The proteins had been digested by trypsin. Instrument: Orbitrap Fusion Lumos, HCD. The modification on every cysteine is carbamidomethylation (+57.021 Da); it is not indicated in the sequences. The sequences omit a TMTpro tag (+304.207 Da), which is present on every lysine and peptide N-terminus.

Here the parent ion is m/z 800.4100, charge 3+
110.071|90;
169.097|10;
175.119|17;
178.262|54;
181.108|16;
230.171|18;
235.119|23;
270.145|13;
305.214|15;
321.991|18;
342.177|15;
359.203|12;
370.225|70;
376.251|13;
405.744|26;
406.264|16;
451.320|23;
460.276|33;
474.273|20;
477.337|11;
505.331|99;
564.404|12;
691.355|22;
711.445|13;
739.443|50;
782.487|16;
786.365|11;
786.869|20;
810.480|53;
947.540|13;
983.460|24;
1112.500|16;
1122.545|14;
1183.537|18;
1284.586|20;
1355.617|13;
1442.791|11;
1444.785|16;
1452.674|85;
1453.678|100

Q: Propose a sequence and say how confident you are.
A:
1. TVPHAHPATAEYEFANPSR - high, 99%

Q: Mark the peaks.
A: 175.119 is y1 +R, 359.203 is y3 +PS, 691.355 is y6 +FAN, 983.460 is y8 +YE, 1112.500 is y9 +E, 1183.537 is y10 +A, 1284.586 is y11 +T, 1355.617 is y12 +A, 1452.674 is y13 +P, 406.264 is b1 +T, 505.331 is b2 +V, 739.443 is b4 +PH, 370.225 is b4^2, 810.480 is b5 +A, 405.744 is b5^2, 947.540 is b6 +H, 474.273 is b6^2, 342.177 is y3-NH3, 786.365 is y14-H2O^2, 477.337 is a2, 711.445 is a4, 782.487 is a5, 169.097 is int(PA), 235.119 is int(PH), 270.145 is int(PAT), 110.071 is immonium H, 305.214 is intact tag, 786.869 is y14-H2O^2 isotope, 1453.678 is y13 isotope

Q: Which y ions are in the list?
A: y1, y3, y6, y8, y9, y10, y11, y12 and y13.